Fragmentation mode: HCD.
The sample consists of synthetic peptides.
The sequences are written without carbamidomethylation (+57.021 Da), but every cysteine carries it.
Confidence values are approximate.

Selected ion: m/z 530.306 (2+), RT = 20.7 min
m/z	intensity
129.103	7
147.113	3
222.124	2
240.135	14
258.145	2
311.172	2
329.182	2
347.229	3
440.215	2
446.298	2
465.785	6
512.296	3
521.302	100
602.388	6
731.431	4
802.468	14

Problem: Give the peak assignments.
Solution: 147.113 (y1) | 347.229 (y3) | 446.298 (y4) | 602.388 (y6) | 731.431 (y7) | 802.468 (y8) | 465.785 (y9^2+) | 258.145 (b2) | 329.182 (b3) | 129.103 (y1-H2O) | 240.135 (b2-H2O) | 311.172 (b3-H2O) | 440.215 (b4-H2O) | 521.302 (precursor-H2O^2+)

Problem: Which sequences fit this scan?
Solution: EKAEGVVSIK 99%